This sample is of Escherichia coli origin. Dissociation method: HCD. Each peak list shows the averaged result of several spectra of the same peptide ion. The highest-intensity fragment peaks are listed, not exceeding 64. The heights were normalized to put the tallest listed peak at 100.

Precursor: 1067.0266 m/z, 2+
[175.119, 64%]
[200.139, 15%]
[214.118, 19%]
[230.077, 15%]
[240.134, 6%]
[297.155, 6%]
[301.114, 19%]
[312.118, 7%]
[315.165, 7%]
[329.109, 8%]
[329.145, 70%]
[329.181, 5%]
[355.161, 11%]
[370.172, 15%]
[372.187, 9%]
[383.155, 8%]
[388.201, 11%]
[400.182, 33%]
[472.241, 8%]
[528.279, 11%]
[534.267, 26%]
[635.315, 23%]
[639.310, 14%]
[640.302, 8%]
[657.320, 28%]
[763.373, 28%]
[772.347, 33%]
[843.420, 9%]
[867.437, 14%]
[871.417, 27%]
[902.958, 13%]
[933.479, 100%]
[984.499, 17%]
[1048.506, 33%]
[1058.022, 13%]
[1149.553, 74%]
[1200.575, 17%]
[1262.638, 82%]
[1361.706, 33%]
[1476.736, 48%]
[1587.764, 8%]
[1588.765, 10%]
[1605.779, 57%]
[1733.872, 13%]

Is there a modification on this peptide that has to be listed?
No reportable modification.

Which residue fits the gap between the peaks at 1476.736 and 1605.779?
The peaks are 129.043 apart, matching glutamate (E) with residue mass 129.043.

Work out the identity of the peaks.
y1 +R 175.119 | y4 +FPD 534.267 | y5 +T 635.315 | y6 +Q 763.373 | y8 +GI 933.479 | y9 +D 1048.506 | y10 +T 1149.553 | y11 +L 1262.638 | y12 +V 1361.706 | y13 +D 1476.736 | y14 +E 1605.779 | y15 +K 1733.872 | y15++ 867.437 | y16++ +A 902.958 | b2 +VN 214.118 | b3 +D 329.145 | b4 +A 400.182 | b5 +K 528.279 | b6 +E 657.320 | b7 +D 772.347 | b8 +V 871.417 | b9 +L 984.499 | b11 +TD 1200.575 | y3-NH3 370.172 | y14-H2O 1587.764 | b3-NH3 312.118 | b4-NH3 383.155 | b6-H2O 639.310 | a4 372.187 | a8 843.420 | parent-H2O++ 1058.022 | AK internal 200.139 | ND internal 230.077 | NDA internal 301.114 | DAK internal 315.165 | AKE internal 329.181 | KEDV internal 472.241 | y14-H2O M+1 1588.765

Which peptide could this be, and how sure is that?
VNDAKEDVLTDGIQTFPDR (0.99)

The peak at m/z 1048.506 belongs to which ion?
Ion y9 is the peak at m/z 1048.506: the last 9 residues (DGIQTFPDR), charge 1+.

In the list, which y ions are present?
y1, y4, y5, y6, y8, y9, y10, y11, y12, y13, y14, y15 and y16.

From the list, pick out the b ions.
b2, b3, b4, b5, b6, b7, b8, b9 and b11.